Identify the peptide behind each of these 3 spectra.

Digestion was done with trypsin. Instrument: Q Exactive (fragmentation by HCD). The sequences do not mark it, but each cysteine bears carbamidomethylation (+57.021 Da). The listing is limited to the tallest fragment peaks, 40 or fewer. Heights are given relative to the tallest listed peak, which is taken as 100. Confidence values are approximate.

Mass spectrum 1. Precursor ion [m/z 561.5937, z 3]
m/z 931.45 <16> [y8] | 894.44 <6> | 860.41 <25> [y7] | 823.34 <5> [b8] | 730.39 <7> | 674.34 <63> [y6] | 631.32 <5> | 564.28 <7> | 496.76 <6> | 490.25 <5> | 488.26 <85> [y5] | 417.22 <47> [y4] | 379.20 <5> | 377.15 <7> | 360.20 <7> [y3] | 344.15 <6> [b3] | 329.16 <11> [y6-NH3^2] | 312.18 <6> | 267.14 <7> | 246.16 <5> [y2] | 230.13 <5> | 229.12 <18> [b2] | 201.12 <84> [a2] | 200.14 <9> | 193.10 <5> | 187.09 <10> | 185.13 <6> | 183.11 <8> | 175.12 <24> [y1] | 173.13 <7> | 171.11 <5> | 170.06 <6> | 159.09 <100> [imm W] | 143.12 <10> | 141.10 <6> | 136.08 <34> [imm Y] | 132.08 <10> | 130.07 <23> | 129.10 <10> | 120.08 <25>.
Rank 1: DLDSTGYAWWAGNAR (99%)

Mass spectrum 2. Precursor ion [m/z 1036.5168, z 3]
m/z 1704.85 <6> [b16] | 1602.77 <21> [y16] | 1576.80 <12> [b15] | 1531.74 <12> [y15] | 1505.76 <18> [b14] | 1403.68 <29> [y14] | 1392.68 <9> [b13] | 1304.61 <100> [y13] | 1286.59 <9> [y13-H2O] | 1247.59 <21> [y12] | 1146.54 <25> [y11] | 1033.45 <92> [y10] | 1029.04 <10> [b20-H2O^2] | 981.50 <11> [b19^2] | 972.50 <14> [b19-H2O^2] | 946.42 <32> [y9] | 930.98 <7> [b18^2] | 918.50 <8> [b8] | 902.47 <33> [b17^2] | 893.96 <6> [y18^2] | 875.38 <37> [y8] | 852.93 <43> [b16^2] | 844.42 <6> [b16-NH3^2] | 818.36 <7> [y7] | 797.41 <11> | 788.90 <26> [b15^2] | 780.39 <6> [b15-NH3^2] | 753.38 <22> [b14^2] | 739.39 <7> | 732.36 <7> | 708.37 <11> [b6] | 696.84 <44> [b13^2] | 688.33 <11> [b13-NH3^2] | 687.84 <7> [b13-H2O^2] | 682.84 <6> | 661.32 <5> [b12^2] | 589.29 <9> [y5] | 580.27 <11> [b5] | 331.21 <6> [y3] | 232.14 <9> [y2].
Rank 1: IEEHAKPISDSNAIAQVGTISAGNDEEVGR (99%)

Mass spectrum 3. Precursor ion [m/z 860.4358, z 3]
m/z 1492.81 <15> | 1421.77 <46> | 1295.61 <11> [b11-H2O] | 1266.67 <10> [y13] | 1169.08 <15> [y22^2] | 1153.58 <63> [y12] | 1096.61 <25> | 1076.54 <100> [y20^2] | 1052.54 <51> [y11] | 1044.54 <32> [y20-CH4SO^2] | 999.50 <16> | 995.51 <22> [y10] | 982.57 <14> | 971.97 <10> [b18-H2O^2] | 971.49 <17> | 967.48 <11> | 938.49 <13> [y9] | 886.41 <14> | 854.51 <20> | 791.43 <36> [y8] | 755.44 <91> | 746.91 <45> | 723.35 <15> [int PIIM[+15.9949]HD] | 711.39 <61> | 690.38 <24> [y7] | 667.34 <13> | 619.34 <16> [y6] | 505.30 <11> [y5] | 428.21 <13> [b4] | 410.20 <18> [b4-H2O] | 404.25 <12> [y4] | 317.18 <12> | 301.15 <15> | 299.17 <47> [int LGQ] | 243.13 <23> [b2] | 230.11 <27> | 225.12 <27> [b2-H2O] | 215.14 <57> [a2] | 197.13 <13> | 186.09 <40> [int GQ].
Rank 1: ELGQPIIM[+15.9949]HDYITGGFTANTGLSK (98%)